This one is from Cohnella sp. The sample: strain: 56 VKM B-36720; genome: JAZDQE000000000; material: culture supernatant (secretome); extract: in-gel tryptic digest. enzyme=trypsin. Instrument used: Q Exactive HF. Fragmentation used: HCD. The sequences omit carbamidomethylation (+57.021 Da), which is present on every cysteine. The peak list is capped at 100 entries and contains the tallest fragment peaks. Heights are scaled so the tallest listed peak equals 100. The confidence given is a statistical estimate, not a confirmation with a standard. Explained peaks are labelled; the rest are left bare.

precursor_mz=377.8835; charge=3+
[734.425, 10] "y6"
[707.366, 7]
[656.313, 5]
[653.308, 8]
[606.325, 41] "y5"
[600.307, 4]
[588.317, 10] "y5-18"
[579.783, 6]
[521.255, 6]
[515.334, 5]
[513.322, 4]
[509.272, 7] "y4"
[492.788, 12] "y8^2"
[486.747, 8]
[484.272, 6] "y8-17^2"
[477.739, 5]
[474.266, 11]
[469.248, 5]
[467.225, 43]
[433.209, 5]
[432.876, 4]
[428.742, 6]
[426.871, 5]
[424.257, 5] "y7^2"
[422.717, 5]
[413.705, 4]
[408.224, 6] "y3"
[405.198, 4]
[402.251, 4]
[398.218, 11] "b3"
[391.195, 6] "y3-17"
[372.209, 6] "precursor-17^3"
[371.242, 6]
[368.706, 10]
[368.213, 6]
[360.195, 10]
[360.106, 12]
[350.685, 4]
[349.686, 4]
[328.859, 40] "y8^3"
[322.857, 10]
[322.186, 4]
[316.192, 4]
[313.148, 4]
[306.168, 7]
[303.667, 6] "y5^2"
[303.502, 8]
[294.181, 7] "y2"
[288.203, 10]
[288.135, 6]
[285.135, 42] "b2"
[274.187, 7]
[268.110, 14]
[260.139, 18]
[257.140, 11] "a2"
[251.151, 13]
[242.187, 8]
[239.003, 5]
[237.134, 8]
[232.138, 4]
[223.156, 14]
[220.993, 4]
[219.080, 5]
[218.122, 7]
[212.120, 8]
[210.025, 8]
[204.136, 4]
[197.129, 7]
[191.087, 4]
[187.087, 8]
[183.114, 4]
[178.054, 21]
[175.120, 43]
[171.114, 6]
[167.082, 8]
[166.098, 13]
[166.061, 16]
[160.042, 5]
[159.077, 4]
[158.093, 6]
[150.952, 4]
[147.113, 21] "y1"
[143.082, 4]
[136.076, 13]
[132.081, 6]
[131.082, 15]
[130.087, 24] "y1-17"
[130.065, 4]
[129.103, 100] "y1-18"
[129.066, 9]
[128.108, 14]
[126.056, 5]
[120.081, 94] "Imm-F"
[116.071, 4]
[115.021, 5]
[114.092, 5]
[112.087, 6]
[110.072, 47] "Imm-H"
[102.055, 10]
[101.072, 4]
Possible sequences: {"FHIKPTNFK": "near certain"}
Molecular formula: C55H82N14O12
Error: +4.4 ppm
Matched intensity: 44%
Bond coverage: 8 of 8
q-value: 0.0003
Protein: Class I SAM-dependent methyltransferase (KB449_11400, A0ABT6TFF1)
Location: 83-91
Neutral mass: 1130.629 Da
Order not fixed by the main ion series: none